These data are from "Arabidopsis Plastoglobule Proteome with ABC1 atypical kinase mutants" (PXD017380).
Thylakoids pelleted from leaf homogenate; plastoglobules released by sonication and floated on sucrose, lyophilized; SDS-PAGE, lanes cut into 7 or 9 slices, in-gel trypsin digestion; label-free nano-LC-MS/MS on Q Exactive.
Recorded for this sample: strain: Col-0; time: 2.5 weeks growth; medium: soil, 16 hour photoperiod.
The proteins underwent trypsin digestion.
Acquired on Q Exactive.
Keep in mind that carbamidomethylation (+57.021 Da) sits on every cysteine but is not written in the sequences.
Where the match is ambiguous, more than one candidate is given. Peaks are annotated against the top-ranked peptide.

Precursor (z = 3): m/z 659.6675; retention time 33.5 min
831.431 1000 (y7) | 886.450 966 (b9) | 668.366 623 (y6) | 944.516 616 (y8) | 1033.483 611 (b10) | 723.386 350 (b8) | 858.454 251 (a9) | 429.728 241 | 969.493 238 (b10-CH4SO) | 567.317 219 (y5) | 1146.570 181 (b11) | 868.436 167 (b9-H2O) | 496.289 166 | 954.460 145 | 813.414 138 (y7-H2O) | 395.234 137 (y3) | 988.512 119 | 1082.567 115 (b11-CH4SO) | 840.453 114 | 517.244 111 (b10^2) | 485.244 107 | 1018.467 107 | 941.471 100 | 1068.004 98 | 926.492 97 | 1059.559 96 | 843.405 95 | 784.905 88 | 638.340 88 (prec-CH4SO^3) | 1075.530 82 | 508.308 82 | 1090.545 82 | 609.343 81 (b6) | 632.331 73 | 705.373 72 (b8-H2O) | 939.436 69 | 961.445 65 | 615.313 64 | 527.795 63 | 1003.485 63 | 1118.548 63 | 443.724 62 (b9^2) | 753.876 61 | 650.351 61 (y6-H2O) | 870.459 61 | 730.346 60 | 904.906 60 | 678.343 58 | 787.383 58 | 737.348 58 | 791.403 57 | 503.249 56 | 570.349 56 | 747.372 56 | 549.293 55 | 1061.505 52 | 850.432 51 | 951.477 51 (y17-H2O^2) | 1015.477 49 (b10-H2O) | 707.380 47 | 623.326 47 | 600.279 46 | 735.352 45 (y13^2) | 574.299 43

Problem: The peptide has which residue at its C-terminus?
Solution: Lysine (K)

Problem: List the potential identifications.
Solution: GVLHTTGGYM(+15.99)IYTATTFK (99%)